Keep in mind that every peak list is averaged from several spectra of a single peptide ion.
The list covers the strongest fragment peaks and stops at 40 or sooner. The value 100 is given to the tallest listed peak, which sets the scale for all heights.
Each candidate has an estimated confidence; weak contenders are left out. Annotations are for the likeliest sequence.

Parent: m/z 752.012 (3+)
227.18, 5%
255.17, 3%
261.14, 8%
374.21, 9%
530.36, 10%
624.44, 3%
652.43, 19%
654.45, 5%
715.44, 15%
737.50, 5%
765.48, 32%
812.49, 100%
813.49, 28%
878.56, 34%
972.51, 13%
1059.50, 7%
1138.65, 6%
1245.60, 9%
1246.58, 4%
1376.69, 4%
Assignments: 374.21 (y3); 530.36 (y4); 715.44 (y6); 812.49 (y7); 972.51 (y8); 1059.50 (y9); 1245.60 (y11); 1376.69 (y12); 652.43 (b6); 765.48 (b7); 878.56 (b8); 1138.65 (b10); 624.44 (a6); 737.50 (a7); 813.49 (y7 iso1); 1246.58 (y11 iso1)
Putative peptide: VTHANEIIMEGSC[Carbamidomethyl]PGQRPEE, probability 99%
Modified residues: carbamidomethylation on C13 | Molecular formula: C92H148N28O34S2 | Monoisotopic mass: 2253.0154 Da | Share of listed intensity explained: 93% | Backbone bonds with an ion: 11 of 19 | Order not shown by the fragments: V1-E6, G15-Q16, P18-E20

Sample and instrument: The biological material was derived from Zea mays. Note that fragmentation was by HCD. Low-resolution MS/MS; allow 0.5 m/z on fragment masses.